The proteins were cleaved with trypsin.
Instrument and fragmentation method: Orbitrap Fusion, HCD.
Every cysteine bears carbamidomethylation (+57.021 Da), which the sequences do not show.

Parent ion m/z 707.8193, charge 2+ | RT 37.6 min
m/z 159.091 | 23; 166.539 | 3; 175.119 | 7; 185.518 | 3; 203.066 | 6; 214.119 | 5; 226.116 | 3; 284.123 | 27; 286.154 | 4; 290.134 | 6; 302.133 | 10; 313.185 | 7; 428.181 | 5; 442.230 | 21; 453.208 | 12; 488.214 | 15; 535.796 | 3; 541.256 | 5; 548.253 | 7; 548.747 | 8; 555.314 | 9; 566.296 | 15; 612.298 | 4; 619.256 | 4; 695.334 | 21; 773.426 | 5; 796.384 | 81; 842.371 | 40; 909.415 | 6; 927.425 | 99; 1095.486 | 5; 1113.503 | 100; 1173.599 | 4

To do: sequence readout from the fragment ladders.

From precursor m/z 707.8193 and charge 2+, the neutral mass comes to 1413.624 Da.

y series, reading in from the C-terminus, initial value water plus a proton (19.018):
y1 175.119: +156.101 = R
y3 453.208: +278.089 = tentatively D + Y, or F + M, or M + M(+15.99), order unknown
y4 566.296: +113.088 = L/I
y5 695.334: +129.038 = maybe E
y6 796.384: +101.050 = T
y7 927.425: +131.041 = M
y8 1113.503: +186.078 = W
Gap from the last y ion to MH+: 301.13 = a gap, not read here

From a start of one proton (1.007), the b ions read from the N-terminal end:
b2 203.066: +202.059 = tentatively A + M, or D + S, order unknown
b3 302.133: +99.067 = V
b4 488.214: +186.081 = W
b5 619.256: +131.042 = M

The steps fix [202.059 Da]VWMT[129.038 Da]L[278.089 Da]R, where a mass stands for residues that they leave open. Read L as L or I.

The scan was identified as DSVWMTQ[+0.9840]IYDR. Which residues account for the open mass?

DS accounts for the 202.059 gap (calc. 202.059).
Q[+0.9840] accounts for the 129.038 gap (calc. 129.043).
YD accounts for the 278.089 gap (calc. 278.090).
Its calculated mass is 1413.623 Da, and the precursor gives 1413.624.

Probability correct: 0.99
Annotation:
1113.503 → y8
927.425 → y7
796.384 → y6
284.123 → b3-H2O
159.091 → imm W
695.334 → y5
566.296 → y4
488.214 → b4
453.208 → y3
302.133 → b3
548.747 → y8-NH3++
175.119 → y1
548.253 → y8-H2O++
909.415 → y7-H2O
203.066 → b2
1095.486 → y8-H2O
286.154 → VW internal
619.256 → b5